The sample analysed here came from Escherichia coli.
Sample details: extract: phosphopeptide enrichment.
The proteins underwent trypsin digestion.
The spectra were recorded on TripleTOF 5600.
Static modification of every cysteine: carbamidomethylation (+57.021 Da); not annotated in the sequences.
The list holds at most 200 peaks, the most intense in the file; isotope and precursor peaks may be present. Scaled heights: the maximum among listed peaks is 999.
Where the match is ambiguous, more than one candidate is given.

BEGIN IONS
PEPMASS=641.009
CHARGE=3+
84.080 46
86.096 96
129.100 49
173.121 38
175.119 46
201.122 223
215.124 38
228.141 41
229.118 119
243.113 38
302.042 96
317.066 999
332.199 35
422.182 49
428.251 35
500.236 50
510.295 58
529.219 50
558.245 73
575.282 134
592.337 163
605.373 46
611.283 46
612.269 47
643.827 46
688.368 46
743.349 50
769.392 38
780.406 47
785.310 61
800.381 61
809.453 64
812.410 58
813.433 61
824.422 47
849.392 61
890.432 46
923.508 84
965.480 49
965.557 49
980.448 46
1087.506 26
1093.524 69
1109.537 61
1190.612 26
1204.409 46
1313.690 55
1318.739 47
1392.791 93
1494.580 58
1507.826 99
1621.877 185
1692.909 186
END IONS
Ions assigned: y6 605.373 | y13 1392.791 | y14 +D 1507.826 | y15 +N 1621.877 | y16 +A 1692.909 | b2 +DL 229.118 | b5 +AND 529.219 | y12-NH3 1318.739 | a2 201.122 | immonium K-NH3 84.080 | immonium L/I 86.096
Top candidate: DLANDGYRAIQVTTGAKK
Probability correct: 90%
Mods: none
Calculated monoisotopic mass: 1920.0065 Da
Backbone bonds with an ion: 5 of 17
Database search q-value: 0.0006
Protein: Large ribosomal subunit protein uL3 (rplC, P60440)
Location: 39-56
Organism: Escherichia coli
Precursor neutral mass: 1920.005 Da
Stretches of unproven order: D1-L2, G6-V12, T13-K18